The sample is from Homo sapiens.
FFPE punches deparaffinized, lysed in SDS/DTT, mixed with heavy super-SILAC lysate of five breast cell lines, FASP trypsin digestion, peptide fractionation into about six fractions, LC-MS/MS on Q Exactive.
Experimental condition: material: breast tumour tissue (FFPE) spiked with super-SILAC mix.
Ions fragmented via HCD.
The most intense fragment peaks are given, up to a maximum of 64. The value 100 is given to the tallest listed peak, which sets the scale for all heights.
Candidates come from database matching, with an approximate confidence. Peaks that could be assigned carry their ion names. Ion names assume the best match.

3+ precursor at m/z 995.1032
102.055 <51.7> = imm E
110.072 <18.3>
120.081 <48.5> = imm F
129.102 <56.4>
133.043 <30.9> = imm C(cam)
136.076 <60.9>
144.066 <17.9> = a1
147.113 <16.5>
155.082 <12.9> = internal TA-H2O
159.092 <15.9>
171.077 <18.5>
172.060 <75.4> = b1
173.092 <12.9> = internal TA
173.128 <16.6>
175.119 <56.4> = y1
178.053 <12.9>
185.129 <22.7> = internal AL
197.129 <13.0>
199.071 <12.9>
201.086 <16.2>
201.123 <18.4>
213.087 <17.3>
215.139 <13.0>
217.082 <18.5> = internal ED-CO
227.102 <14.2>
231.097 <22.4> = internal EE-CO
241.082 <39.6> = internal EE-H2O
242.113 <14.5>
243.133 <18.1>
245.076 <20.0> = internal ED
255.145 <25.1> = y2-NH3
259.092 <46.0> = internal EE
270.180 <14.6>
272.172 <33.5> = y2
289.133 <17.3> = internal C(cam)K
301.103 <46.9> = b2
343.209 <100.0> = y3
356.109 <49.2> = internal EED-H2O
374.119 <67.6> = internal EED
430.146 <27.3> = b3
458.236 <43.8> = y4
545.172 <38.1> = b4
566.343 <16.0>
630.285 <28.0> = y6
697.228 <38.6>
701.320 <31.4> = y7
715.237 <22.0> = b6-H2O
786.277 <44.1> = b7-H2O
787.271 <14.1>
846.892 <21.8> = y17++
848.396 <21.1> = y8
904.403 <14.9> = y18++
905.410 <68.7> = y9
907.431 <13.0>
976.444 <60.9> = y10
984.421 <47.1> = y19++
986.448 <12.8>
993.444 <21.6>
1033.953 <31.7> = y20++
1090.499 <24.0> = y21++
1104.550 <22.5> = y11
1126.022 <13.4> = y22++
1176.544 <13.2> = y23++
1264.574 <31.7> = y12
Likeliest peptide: (ac)-EEEDSTALVC(cam)DNGSGLC(cam)KAGFAGDDAPR
Posterior probability: 99%
Molecular formula: C120H187N35O50S2
Calculated monoisotopic mass: 2982.2607 Da
Source protein: Actin, aortic smooth muscle (ACTA2, P62736)
Order not shown by the fragments: N12-L16, G23-D24